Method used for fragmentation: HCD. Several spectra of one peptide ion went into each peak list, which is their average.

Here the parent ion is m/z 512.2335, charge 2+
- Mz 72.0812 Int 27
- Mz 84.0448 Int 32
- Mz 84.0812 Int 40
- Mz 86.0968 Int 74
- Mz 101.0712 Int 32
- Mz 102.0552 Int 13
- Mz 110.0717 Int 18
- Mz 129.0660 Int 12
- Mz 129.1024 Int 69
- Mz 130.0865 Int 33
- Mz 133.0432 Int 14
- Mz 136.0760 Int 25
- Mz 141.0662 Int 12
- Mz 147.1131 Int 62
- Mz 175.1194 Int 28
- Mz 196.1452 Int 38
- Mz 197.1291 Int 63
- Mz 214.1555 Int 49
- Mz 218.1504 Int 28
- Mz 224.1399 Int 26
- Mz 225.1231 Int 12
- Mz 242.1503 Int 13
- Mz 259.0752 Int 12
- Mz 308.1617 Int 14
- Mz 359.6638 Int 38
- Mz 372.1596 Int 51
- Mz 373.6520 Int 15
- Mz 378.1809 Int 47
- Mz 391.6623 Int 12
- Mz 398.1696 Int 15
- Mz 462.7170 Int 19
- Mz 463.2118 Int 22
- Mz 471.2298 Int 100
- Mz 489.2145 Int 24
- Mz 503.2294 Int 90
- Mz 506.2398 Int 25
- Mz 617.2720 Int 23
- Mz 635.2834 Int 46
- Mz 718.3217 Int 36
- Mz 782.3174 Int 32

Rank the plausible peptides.
#1 QLM[Oxidation]EQC[Carbamidomethyl]AK (0.99)

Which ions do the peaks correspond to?
y1 (147.1131); y2 (218.1504); y3 (378.1809); y4 (506.2398); y5 (635.2834); y6 (782.3174); y6(2+) (391.6623); b2 (242.1503); y1-H2O (129.1024); y1-NH3 (130.0865); y4-NH3 (489.2145); y5-H2O (617.2720); y6-CH4SO (718.3217); y6-CH4SO(2+) (359.6638); b2-H2O (224.1399); b2-NH3 (225.1231); b3-NH3 (372.1596); a1 (101.0712); a2 (214.1555); parent-H2O(2+) (503.2294); imm(E-H2O) (84.0448); imm(K-NH3) (84.0812); imm(L/I) (86.0968); imm(E) (102.0552); imm(C(cam)) (133.0432)